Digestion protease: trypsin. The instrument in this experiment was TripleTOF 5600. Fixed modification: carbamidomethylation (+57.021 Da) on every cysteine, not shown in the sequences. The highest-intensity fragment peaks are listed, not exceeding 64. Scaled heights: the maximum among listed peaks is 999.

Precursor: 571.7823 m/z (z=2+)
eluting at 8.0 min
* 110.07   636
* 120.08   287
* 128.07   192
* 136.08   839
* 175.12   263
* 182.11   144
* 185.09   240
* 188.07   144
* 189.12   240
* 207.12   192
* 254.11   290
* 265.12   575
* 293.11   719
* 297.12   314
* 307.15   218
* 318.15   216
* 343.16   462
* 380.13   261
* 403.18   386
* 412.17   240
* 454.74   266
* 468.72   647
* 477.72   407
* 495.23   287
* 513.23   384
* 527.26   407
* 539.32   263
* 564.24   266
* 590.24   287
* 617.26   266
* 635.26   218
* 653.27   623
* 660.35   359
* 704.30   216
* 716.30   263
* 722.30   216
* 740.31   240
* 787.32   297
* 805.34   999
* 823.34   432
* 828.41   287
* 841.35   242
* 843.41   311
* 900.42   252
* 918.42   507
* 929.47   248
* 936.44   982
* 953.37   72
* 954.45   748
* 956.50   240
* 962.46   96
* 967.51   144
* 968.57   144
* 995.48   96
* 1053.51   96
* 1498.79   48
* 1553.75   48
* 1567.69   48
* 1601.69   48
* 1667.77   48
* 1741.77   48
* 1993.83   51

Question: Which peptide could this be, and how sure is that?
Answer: YESTTASTLVA
Match confidence: high

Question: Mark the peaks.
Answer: {"y(2)": 189.12, "b(2)": 293.11, "b(6)": 653.27, "b(7)": 740.31, "b(8)": 841.35, "b(9)": 954.45, "b(10)": 1053.51, "b(5)-H2O": 564.24, "b(6)-H2O": 635.26, "b(7)-H2O": 722.30, "b(8)-H2O": 823.34, "b(9)-H2O": 936.44, "a(2)": 265.12, "immonium Y": 136.08}

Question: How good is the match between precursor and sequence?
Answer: The error is -0.2 ppm, given a calculated m/z of 571.7824.

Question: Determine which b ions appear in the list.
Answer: b2, b6, b7, b8, b9 and b10.

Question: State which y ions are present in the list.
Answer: y2.

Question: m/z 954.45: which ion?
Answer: The signal at m/z 954.45 is annotated b(9): the first 9 residues (YESTTASTL), charge 1+.